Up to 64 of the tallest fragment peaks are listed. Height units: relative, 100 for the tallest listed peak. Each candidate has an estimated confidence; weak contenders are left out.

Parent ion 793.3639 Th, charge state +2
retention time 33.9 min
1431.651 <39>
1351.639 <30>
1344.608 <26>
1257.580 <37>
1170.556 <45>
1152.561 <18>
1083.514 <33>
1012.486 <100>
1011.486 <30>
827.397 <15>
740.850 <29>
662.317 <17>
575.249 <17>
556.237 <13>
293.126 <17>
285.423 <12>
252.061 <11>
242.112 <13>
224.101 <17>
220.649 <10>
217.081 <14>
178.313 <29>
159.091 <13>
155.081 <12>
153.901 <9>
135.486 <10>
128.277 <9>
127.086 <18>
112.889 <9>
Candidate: GPSSSSAPRPSPGWES (99%)
PTMs: none | Monoisotopic mass: 1584.7168 Da | Error: -2.3 ppm | Backbone bonds with an ion: 10 of 15 | Observed mass: 1584.713 Da
Assignments: 127.086 is a2, 155.081 is b2, 159.091 is imm(W), 217.081 is y2-H2O, 224.101 is b3-H2O, 242.112 is b3, 556.237 is b7-H2O, 575.249 is y5, 740.850 is b15^2, 827.397 is b9, 1011.486 is b11, 1012.486 is y9, 1083.514 is y10, 1152.561 is y11-H2O, 1170.556 is y11, 1257.580 is y12, 1344.608 is y13, 1351.639 is b14, 1431.651 is y14

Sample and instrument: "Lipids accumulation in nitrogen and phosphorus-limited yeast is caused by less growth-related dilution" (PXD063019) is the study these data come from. Species in the dataset: Yarrowia lipolytica and Rhodotorula toruloides. Experimental condition: strain: IFO0880; material: cells; method: label-free data-dependent acquisition, Orbitrap Fusion Lumos. Digestion protease: trypsin. Fragmentation mode: HCD.